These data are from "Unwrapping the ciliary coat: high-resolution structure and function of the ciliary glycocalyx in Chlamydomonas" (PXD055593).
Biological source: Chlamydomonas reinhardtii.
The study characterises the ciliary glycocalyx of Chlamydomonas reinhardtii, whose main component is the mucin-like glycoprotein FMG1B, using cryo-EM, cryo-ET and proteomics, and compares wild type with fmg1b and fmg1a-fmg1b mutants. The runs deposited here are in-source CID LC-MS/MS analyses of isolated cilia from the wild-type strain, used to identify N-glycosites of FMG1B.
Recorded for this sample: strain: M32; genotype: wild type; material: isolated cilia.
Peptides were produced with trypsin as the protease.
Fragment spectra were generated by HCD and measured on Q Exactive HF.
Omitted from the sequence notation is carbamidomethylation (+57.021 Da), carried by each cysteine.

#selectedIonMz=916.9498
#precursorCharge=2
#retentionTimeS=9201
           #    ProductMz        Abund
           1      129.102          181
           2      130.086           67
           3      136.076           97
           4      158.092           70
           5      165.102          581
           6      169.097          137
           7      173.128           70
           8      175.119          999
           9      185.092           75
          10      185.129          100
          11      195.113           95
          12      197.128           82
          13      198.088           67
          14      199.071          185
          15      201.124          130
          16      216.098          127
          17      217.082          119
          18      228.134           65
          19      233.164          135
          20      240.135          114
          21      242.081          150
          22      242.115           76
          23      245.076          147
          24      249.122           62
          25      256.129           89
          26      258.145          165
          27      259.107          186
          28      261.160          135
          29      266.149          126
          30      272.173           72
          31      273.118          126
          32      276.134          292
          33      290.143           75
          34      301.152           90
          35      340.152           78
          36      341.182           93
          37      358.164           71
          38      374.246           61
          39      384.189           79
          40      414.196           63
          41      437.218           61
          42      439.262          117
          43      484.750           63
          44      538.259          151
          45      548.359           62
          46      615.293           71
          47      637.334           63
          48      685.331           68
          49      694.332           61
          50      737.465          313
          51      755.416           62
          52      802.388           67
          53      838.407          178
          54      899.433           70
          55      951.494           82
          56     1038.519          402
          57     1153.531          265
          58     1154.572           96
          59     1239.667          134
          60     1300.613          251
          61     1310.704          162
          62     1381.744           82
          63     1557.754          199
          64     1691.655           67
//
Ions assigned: 175.119 = y1, 290.143 = y2, 437.218 = y3, 538.259 = y4, 637.334 = y5, 838.407 = y7, 951.494 = y8, 1038.519 = y9, 1153.531 = y10, 1300.613 = y11, 1557.754 = y14, 276.134 = b2, 158.092 = y1-NH3, 273.118 = y2-NH3, 259.107 = b2-NH3, 240.135 = internal SGL-H2O, 258.145 = internal SGL, 301.152 = internal SNV
Assignment: FQSGLFDSLSNVTFDR, very strong
Modifications: none; Chemical formula: C82H121N21O27; Monoisotopic mass: 1831.8741 Da; Precursor error: +6.0 ppm; Matched intensity: 42%; Bond coverage: 11 of 15; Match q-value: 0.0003; Protein match: Dynein gamma chain, flagellar outer arm (ODA2, Q39575); Location: 1581-1596; Organism: Chlamydomonas reinhardtii; Precursor neutral mass: 1831.885 Da; Specificity: one end was not made by the enzyme; Residues whose order the peaks leave open: F1-Q2, S3-L5, S10-N11